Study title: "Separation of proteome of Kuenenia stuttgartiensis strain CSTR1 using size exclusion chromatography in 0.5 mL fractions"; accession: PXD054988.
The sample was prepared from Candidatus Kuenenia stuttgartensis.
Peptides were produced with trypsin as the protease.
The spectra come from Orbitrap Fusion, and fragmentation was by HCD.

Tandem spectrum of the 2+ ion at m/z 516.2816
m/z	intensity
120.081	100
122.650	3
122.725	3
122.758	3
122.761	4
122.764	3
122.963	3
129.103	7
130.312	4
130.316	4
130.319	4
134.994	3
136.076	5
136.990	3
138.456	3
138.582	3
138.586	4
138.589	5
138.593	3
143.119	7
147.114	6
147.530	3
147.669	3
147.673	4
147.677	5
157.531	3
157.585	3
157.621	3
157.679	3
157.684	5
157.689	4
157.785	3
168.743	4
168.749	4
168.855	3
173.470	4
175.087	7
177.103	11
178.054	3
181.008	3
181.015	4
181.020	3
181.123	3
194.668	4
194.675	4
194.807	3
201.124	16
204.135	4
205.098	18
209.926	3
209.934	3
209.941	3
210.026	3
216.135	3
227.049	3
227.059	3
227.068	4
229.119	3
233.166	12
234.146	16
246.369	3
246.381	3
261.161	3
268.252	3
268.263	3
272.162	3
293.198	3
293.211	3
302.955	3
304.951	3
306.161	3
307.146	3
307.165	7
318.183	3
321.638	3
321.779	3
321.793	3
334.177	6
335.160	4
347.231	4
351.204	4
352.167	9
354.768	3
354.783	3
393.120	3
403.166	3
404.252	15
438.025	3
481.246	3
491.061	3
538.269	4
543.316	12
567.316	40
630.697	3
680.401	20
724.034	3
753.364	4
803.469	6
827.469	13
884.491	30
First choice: FGFIYGISK (confident)
Modifications: none | Molecular formula: C52H74N10O12 | Monoisotopic mass: 1030.5488 Da | Precursor mass error: -0.1 ppm | Intensity explained: 55% | Bonds covered: 8 of 8 | Neutral mass: 1030.549 Da
Fragment ions: 120.08 = F immonium | 567.32 = y5 | 884.49 = y8 | 680.40 = y6 | 205.10 = b2 | 201.12 = IS internal | 234.15 = y2 | 404.25 = y4 | 827.47 = y7 | 233.17 = FI-CO internal | 177.10 = a2 | 352.17 = b3 | 129.10 = y1-H2O | 334.18 = IYG internal | 147.11 = y1 | 136.08 = Y immonium | 347.23 = y3 | 318.18 = GFI internal | 216.14 = y2-H2O | 261.16 = FI internal | 481.25 = GFIY internal